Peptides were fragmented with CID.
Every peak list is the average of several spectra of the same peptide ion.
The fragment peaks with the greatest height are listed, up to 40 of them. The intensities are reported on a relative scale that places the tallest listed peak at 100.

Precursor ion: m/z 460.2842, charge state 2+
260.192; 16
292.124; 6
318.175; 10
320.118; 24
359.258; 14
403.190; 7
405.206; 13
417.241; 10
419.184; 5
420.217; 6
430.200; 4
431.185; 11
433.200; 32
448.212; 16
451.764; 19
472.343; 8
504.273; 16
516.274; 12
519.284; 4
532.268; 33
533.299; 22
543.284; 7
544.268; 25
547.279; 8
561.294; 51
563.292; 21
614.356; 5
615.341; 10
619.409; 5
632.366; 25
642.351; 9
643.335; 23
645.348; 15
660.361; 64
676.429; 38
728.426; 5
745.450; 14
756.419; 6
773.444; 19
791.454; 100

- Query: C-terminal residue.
  Lysine (K)

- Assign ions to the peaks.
  260.19,y2
359.26,y3
472.34,y4
619.41,y5
676.43,y6
791.45,y7
448.21,b4
561.29,b5
660.36,b6
773.44,b7
430.20,b4-H2O
431.19,b4-NH3
543.28,b5-H2O
544.27,b5-NH3
642.35,b6-H2O
643.34,b6-NH3
756.42,b7-NH3
420.22,a4
533.30,a5
632.37,a6
745.45,a7
451.76,parent-NH3²⁺
318.18,int GFI
320.12,int N[Deamidated]GF
417.24,int GFIV
433.20,int N[Deamidated]GFI

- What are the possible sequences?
  KN[Deamidated]GFIVIK
Estimated confidence: firm, 99%

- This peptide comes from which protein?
  Eukaryotic translation initiation factor 5A (TIF5A, P80639), residues 30 to 37.

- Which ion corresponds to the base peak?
  The signal at m/z 791.454 is annotated y7: the last 7 residues (NGFIVIK), charge 1+.